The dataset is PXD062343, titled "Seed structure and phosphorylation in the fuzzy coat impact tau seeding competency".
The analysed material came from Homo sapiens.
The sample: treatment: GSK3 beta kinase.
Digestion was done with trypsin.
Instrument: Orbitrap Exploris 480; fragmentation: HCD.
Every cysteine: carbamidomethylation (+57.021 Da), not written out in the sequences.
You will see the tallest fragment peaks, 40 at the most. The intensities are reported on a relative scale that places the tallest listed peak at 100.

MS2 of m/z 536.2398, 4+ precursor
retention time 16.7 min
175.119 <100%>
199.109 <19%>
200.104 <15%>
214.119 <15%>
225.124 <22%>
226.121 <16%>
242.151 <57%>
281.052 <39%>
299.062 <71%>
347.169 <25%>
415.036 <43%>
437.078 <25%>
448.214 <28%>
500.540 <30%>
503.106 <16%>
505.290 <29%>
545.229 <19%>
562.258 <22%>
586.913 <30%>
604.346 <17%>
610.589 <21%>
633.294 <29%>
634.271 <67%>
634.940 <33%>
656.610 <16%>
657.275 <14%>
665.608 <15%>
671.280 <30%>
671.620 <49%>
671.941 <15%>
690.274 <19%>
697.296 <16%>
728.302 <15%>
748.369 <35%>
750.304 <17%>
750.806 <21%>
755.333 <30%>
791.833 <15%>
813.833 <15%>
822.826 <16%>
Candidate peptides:
  IQAAASTPTNATAASDANTGDR with a calcium ion in place of two protons (+37.947 Da); the site is not settled (prob. 0.40)
Observed mass: 2140.930 Da
Peak identities:
175.119 <100%> (y1)
199.109 <19%> (unknown)
200.104 <15%> (unknown)
214.119 <15%> (internal AAA)
225.124 <22%> (b2-NH3)
226.121 <16%> (unknown)
242.151 <57%> (b2)
281.052 <39%> (unknown)
299.062 <71%> (unknown)
347.169 <25%> (y3)
415.036 <43%> (unknown)
437.078 <25%> (unknown)
448.214 <28%> (y4)
500.540 <30%> (unknown)
503.106 <16%> (unknown)
505.290 <29%> (unknown)
545.229 <19%> (y5-NH3)
562.258 <22%> (y5)
586.913 <30%> (unknown)
604.346 <17%> (unknown)
610.589 <21%> (unknown)
633.294 <29%> (y6)
634.271 <67%> (unknown)
634.940 <33%> (unknown)
656.610 <16%> (unknown)
657.275 <14%> (unknown)
665.608 <15%> (unknown)
671.280 <30%> (unknown)
671.620 <49%> (unknown)
671.941 <15%> (unknown)
690.274 <19%> (unknown)
697.296 <16%> (unknown)
728.302 <15%> (unknown)
748.369 <35%> (unknown)
750.304 <17%> (y15^2)
750.806 <21%> (y15^2 iso1)
755.333 <30%> (unknown)
791.833 <15%> (y16-H2O^2)
813.833 <15%> (unknown)
822.826 <16%> (unknown)